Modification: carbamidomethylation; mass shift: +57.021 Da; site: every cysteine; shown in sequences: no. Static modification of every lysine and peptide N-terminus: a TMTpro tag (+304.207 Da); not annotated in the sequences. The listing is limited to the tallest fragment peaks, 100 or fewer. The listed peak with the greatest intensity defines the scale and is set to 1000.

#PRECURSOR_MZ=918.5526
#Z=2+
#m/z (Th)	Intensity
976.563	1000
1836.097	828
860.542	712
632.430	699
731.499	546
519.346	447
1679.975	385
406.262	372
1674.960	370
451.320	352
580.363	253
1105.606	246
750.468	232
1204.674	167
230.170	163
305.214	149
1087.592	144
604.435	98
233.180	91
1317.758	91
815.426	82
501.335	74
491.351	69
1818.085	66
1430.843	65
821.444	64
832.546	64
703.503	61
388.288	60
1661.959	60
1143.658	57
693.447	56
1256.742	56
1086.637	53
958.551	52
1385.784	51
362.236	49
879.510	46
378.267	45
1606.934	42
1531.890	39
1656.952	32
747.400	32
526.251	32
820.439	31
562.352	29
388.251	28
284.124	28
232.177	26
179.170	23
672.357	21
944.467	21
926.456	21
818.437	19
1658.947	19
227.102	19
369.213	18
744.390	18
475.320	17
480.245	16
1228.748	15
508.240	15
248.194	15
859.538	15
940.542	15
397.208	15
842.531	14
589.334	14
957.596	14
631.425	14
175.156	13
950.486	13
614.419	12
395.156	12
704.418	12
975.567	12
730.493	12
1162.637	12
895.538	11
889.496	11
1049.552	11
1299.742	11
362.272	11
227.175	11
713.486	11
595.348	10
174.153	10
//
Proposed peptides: {"TLLVEPEGIEK": "very strong, 99%"}
Calculated monoisotopic mass: 1835.0901 Da; Mass error: +0.3 ppm; Matched intensity: 78%; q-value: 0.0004; From protein: Alpha-2-macroglobulin-like (LOC103050261, A0A9F5JDR1); Protein positions: 663-673; Protein's organism: Python bivittatus; Observed mass: 1835.091 Da
Peak annotations: internal EP = 227.102 | internal LL = 227.175 | internal PEG = 284.124 | whole tag = 305.214 | a1 = 378.267 | internal PEGI = 397.208 | b1 = 406.262 | y1 = 451.320 | a2 = 491.351 | b2-H2O = 501.335 | b2 = 519.346 | internal PEGIE = 526.251 | y2-H2O = 562.352 | y2 = 580.363 | a3 = 604.435 | b3-H2O = 614.419 | b3 = 632.430 | y3 = 693.447 | a4 = 703.503 | b4-H2O = 713.486 | b4 = 731.499 | y4 = 750.468 | a5 = 832.546 | b5-H2O = 842.531 | b5 = 860.542 | y5 = 879.510 | b6 = 957.596 | y6-H2O = 958.551 | y6 = 976.563 | b7 = 1086.637 | y7-H2O = 1087.592 | y7 = 1105.606 | b8 = 1143.658 | y8 = 1204.674 | a9 = 1228.748 | b9 = 1256.742 | y9-H2O = 1299.742 | y9 = 1317.758 | b10 = 1385.784 | y10 = 1430.843 | prec = 1836.097

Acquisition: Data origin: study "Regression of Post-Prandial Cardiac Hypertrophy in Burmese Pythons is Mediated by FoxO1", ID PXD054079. Sample from Python bivittatus. Sample conditions: material: heart ventricle tissue; mixed: pooled feeding timepoints (TMT multiplex). Cleaved with trypsin. MS instrument: Q Exactive HF-X. Fragment peaks have been charge-reduced to 1+ wherever their charge could be determined.